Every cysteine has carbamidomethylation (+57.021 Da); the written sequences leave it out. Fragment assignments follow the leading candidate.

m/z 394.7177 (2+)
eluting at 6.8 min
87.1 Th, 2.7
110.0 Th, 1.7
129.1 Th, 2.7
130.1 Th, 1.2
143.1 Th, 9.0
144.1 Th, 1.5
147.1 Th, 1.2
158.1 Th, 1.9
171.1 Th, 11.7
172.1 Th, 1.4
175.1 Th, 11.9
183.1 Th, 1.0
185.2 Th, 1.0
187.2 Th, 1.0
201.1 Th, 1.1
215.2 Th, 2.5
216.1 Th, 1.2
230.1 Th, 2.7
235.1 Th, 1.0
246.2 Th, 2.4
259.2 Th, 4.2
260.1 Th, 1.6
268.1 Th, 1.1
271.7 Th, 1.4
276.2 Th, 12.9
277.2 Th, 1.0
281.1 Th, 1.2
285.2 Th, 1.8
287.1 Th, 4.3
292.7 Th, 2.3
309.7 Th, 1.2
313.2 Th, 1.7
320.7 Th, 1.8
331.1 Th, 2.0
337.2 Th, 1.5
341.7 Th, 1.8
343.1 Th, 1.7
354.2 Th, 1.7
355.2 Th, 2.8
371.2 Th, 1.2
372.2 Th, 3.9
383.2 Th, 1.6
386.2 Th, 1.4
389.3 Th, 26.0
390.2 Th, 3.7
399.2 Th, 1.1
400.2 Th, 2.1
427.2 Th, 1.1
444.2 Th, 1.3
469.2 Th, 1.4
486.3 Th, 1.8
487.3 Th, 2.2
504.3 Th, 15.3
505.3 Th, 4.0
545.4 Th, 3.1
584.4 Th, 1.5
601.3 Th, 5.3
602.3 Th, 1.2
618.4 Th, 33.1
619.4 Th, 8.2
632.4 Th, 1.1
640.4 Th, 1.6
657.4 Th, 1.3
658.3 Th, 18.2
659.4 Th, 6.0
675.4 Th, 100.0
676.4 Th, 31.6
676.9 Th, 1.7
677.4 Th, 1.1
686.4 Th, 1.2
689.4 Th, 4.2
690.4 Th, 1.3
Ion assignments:
m/z 175.1: y1 +R
m/z 276.2: y2 +T
m/z 389.3: y3 +L
m/z 504.3: y4 +D
m/z 618.4: y5 +N
m/z 675.4: y6 +G
m/z 171.1: b2 +LG
m/z 400.2: b4 +ND
m/z 259.2: y2-NH3
m/z 487.3: y4-NH3
m/z 601.3: y5-NH3
m/z 658.3: y6-NH3
m/z 143.1: a2
m/z 390.2: y3 isotope
m/z 505.3: y4 isotope
m/z 602.3: y5-NH3 isotope
m/z 619.4: y5 isotope
m/z 659.4: y6-NH3 isotope
m/z 676.4: y6 isotope
Peptide call: LGNDLTR [very high]
PTMs: none | Molecular formula: C32H57N11O12 | Monoisotopic mass: 787.4188 Da | Error: +2.6 ppm | Protein match: Iron-containing alcohol dehydrogenase (Nmar_1110, A9A4M8) | Protein's organism: Nitrosopumilus maritimus | Observed mass: 787.421 Da | Residues the ladder does not order: none

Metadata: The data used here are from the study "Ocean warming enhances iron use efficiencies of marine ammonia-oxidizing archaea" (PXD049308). The sample material stems from Nitrosopumilus maritimus SCM1. Experimental condition: strain: SCM1; material: whole cells; medium: trace metal clean medium with 1 mM ammonia. Digestion of the proteins employed trypsin. The instrument was Orbitrap Fusion. The fragment scans are low resolution (about ±0.5 m/z).